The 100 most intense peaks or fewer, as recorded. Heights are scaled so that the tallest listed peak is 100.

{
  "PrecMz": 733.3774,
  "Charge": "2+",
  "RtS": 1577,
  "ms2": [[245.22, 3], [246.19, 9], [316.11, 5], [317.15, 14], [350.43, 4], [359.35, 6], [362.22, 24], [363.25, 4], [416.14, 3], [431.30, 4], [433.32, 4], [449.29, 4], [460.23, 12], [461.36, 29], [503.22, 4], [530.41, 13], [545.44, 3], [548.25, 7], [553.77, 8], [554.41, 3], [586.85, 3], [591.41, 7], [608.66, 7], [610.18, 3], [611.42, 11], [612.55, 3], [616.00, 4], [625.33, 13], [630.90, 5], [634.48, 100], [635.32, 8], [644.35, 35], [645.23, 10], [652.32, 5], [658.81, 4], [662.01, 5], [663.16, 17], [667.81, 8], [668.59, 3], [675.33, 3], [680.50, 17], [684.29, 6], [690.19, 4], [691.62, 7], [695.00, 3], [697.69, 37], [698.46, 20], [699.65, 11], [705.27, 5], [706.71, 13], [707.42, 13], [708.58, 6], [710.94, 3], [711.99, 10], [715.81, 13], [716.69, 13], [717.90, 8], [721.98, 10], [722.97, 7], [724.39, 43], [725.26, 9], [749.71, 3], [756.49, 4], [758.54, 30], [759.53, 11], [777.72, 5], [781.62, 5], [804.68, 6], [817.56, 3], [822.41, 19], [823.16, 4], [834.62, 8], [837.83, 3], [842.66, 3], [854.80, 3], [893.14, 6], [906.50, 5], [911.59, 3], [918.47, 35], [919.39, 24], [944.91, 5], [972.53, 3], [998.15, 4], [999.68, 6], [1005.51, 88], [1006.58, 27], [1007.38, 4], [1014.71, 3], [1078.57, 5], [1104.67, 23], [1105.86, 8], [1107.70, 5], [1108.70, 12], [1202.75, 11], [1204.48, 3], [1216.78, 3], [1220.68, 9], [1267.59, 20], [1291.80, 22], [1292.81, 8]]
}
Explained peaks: 246.19 y(2) +AR, 359.35 y(3) +L, 460.23 y(4) +T, 644.35 y(6) +PS, 758.54 y(7) +N, 918.47 y(8) +C[+57.0215], 1005.51 y(9) +S, 1104.67 y(10) +V, 1267.59 y(11) +Y, 634.48 y(11)(2+), 362.22 b(3) +VVY, 461.36 b(4) +V, 548.25 b(5) +S, 822.41 b(7) +C[+57.0215]N, 1107.70 b(10) +PST, 1220.68 b(11) +L, 1291.80 b(12) +A, 1202.75 b(11)-H2O, 433.32 a(4), 530.41 b(5)-H2O or y(5)-NH3, 724.39 p-H2O(2+), 363.25 b(3) iso1, 645.23 y(6) iso1, 759.53 y(7) iso1, 1105.86 y(10) iso1, 1292.81 b(12) iso1
Suggested sequence: VVYVSC[+57.0215]NPSTLAR [0.99]
Monoisotopic mass: 1464.7395 Da
Intensity explained: 52%
Cleavages seen: 10 of 12
Precursor neutral mass: 1464.740 Da

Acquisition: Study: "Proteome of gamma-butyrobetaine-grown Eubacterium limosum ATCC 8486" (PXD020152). Taxonomy: Eubacterium limosum. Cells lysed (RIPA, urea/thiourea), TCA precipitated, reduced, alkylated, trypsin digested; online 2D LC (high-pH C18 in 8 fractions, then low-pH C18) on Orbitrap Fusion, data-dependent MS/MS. Conditions of this sample: strain: ATCC 8486; genome: CP019962.1; material: cells; treatment: gamma-butyrobetaine as growth substrate; dose: 50 mM; medium: defined anaerobic low salt medium. For digestion, trypsin was used. These spectra were measured on Orbitrap Fusion. Fragment m/z values are accurate only to about 0.5.